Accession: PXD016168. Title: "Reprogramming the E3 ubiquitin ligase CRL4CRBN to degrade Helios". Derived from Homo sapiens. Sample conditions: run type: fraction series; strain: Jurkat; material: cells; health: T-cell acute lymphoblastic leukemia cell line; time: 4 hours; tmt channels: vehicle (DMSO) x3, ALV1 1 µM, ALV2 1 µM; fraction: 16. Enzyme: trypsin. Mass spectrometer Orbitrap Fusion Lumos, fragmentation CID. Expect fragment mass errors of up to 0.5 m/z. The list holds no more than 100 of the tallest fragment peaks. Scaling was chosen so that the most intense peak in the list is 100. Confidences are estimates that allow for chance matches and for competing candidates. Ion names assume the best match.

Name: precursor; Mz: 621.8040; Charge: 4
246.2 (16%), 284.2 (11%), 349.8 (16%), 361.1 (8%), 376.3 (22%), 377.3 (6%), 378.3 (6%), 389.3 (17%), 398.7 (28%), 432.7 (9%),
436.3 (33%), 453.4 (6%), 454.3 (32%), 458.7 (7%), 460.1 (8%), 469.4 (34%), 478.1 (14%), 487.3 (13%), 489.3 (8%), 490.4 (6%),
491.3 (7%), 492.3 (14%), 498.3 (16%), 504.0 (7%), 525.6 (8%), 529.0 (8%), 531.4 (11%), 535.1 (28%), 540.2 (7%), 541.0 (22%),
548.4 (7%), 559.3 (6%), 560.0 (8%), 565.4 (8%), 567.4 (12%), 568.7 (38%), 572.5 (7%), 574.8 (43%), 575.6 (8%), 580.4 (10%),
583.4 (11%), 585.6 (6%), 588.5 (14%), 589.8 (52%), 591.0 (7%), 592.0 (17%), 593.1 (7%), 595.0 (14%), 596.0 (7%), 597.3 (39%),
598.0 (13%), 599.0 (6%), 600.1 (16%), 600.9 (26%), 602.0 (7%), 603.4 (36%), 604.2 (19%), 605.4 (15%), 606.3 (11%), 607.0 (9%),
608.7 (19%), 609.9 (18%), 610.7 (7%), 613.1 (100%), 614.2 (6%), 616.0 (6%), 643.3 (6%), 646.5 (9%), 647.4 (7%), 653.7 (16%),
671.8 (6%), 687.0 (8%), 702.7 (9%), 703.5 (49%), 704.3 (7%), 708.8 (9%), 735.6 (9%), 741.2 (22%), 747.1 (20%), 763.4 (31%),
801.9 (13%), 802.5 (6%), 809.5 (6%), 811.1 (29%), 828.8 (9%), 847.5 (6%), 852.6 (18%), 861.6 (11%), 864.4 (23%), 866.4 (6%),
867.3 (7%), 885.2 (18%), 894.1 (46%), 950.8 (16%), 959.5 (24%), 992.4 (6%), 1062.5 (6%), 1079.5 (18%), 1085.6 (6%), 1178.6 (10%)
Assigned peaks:
* 246.2 = y2
* 361.1 = y3
* 489.3 = y4
* 603.4 = y5
* 763.4 = y6
* 864.4 = y7
* 992.4 = y8
* 1079.5 = y9
* 540.2 = y9(2+)
* 1178.6 = y10
* 589.8 = y10(2+)
* 646.5 = y11(2+)
* 894.1 = y16(2+)
* 959.5 = y17(2+)
* 454.3 = b2
* 567.4 = b3
* 284.2 = b3(2+)
* 349.8 = b4(2+)
* 529.0 = b8(2+)
* 597.3 = b9(2+)
* 703.5 = b11(2+)
* 747.1 = b12(2+)
* 811.1 = b13(2+)
* 861.6 = b14(2+)
* 574.8 = b14(3+)
* 436.3 = b2-18 or b10(3+)
Proposed sequence: [+229.1629]-SHIMGAETHIVSQTC[+57.0215]NQDAR, 99%
PTMs: a TMT 6/10/11-plex tag on the N-terminus and carbamidomethylation on C15 | Chemical formula: C98[13C]4H167N32[15N]O35S2 | Theoretical neutral mass: 2483.1848 Da | Stretches of unproven order: S1-H2, G5-T8, A19-R20